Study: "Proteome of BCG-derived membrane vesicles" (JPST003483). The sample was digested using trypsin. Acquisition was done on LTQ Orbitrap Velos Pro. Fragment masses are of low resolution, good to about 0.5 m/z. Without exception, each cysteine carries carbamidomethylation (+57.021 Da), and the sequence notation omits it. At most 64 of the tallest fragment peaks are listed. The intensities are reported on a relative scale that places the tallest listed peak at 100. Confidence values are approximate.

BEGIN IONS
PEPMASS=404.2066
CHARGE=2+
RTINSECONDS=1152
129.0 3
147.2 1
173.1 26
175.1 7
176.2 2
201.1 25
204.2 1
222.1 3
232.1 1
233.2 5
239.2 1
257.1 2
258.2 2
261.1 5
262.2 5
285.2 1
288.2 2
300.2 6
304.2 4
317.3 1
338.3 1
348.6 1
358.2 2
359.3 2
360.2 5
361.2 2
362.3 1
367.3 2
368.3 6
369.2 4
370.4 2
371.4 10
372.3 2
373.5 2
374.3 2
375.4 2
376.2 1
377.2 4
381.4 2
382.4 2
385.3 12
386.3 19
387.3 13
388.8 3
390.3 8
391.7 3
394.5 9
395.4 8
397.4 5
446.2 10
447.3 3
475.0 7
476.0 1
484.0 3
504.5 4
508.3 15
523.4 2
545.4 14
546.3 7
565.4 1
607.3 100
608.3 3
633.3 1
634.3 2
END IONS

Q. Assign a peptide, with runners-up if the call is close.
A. TVVMDSR, almost certain

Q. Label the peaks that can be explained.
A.
- 175.1: y1
- 262.2: y2
- 377.2: y3
- 508.3: y4
- 607.3: y5
- 304.2: y5²⁺
- 201.1: b2
- 300.2: b3
- 546.3: b5
- 360.2: y3-NH3
- 173.1: a2
- 608.3: y5 13C